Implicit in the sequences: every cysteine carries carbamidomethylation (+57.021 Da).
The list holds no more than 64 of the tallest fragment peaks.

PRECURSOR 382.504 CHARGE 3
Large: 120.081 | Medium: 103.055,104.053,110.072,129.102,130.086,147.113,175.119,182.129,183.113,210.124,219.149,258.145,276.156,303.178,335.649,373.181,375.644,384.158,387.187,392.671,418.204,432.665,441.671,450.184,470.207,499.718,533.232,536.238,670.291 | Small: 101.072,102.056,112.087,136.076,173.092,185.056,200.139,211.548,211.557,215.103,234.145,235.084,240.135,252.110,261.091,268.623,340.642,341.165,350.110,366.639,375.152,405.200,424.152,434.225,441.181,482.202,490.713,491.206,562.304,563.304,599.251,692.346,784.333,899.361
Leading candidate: FVDNHDN(+0.98)QR 90% / FVDNHDNQ(+0.98)R 5%
Monoisotopic mass: 1144.4897 Da; Intensity explained: 60%; Backbone bonds with an ion: 8 of 8; Order not shown by the fragments: none
Ions assigned for the leading candidate: Q immonium (101.07), H immonium (110.07), R-NH3 immonium (112.09), F immonium (120.08), y1 (175.12), internal VD (215.10), a2 (219.15), internal NH (252.11), y2 (303.18), y5^2 (335.65), y6-NH3^2 (384.16), y6^2 (392.67), y3 (418.20), y7-H2O^2 (441.18), y7-NH3^2 (441.67), y7^2 (450.18), y8-H2O^2 (490.71), y8-NH3^2 (491.21), y8^2 (499.72), y4 (533.23), y5 (670.29), y6 (784.33), y7 (899.36)

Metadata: Derived from Homo sapiens. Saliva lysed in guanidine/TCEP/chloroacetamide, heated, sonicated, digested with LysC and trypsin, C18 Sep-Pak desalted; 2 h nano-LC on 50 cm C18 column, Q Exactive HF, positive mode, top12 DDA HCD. Fragmented by HCD.